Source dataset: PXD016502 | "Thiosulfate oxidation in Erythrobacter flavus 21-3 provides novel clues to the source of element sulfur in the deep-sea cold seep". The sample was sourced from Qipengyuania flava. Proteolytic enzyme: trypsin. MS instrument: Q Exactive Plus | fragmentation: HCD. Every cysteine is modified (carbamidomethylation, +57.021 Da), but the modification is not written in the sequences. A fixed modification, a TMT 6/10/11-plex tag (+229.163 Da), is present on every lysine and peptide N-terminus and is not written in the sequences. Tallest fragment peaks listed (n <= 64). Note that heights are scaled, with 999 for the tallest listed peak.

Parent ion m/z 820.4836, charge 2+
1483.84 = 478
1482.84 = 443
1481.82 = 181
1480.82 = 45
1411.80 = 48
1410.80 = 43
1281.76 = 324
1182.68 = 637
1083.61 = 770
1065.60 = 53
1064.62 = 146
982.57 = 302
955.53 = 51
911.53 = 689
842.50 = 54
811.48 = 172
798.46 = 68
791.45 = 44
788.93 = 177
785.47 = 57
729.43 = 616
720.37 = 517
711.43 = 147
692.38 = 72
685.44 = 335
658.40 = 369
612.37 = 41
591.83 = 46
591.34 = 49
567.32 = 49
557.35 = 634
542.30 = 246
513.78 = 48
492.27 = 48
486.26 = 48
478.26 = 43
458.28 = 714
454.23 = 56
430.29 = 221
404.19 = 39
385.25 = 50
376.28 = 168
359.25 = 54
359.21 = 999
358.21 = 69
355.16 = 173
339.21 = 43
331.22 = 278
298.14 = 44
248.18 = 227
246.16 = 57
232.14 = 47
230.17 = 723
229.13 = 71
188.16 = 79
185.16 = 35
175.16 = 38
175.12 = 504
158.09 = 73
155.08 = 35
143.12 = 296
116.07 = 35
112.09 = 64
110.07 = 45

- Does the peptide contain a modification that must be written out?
  No, none to report.

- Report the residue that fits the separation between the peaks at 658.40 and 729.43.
  Observed 71.03, residue mass 71.04, matched to alanine (A).

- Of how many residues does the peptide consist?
  The peptide has 14 residues.

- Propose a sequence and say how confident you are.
  1. EVVTAPEAGVIVAR, 99%

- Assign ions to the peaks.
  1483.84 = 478 ?
1482.84 = 443 ?
1481.82 = 181 ?
1480.82 = 45 ?
1411.80 = 48 ?
1410.80 = 43 ?
1281.76 = 324 y_13+
1182.68 = 637 b_10+
1083.61 = 770 b_9+
1065.60 = 53 y_11-H2O+
1064.62 = 146 ?
982.57 = 302 y_10+
955.53 = 51 b_7+
911.53 = 689 y_9+
842.50 = 54 ?
811.48 = 172 precursor-H2O++
798.46 = 68 ?
791.45 = 44 ?
788.93 = 177 ?
785.47 = 57 ?
729.43 = 616 b_5+
720.37 = 517 ?
711.43 = 147 b_5-H2O+
692.38 = 72 ?
685.44 = 335 y_7+
658.40 = 369 b_4+
612.37 = 41 ?
591.83 = 46 ?
591.34 = 49 ?
567.32 = 49 ?
557.35 = 634 b_3+
542.30 = 246 y_11++
513.78 = 48 ?
492.27 = 48 ?
486.26 = 48 ?
478.26 = 43 ?
458.28 = 714 b_2+
454.23 = 56 PEAGV internal
430.29 = 221 a_2+
404.19 = 39 ?
385.25 = 50 ?
376.28 = 168 ?
359.25 = 54 ?
359.21 = 999 b_1+
358.21 = 69 ?
355.16 = 173 PEAG internal
339.21 = 43 ?
331.22 = 278 a_1+
298.14 = 44 APE internal
248.18 = 227 ?
246.16 = 57 y_2+
232.14 = 47 ?
230.17 = 723 cleaved tag
229.13 = 71 y_2-NH3+
188.16 = 79 ?
185.16 = 35 ?
175.16 = 38 ?
175.12 = 504 y_1+
158.09 = 73 y_1-NH3+
155.08 = 35 ?
143.12 = 296 ?
116.07 = 35 ?
112.09 = 64 immonium R-NH3
110.07 = 45 ?

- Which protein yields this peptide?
  Glycosyltransferase family 4 protein (D0Y83_08385, A0A5P6NBD6), residues 337 to 350; it is shared, with other genes numbering 1.